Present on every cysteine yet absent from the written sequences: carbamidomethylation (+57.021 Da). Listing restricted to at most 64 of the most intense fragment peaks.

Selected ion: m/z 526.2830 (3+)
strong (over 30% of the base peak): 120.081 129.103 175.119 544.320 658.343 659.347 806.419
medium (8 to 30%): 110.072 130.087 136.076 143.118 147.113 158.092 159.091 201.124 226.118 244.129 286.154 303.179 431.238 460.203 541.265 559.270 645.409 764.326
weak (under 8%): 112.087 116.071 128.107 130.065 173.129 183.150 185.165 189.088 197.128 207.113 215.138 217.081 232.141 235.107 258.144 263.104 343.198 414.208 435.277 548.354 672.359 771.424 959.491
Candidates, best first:
#1 SEDKVVIFDLQQR [0.99]
Modified residues: none; Formula: C69H113N19O23; Calculated monoisotopic mass: 1575.8257 Da; Intensity explained: 64%; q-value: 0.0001; Residues the ladder does not order: S1-E2, D3-K4
Matched peaks:
immonium R-NH3	112.087
immonium F	120.081
y1-NH3	158.092
y1	175.119
a2	189.088
b2	217.081
int FD-CO	235.107
int DK	244.129
int FD	263.104
y2-NH3	286.154
y2	303.179
int DKV	343.198
y3-NH3	414.208
y3	431.238
b4	460.203
b5-H2O	541.265
y4	544.320
b5	559.270
b6	658.343
y5	659.347
y11-NH3 2+	672.359
b7	771.424
y6	806.419

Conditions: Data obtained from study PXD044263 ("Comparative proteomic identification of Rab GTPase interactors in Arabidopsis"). The sample comes from Arabidopsis thaliana. Recorded for this sample: strain: Col-0; material: roots; treatment: naphthyl acetic acid; dose: 5 µM; time: 3 days after treatment (17 days growth); medium: 0.3x Murashige and Skoog, 1% sucrose, liquid; extract: anti-GFP co-immunoprecipitation of crosslinked microsomes. The proteins were cleaved with trypsin. Source instrument: Q Exactive.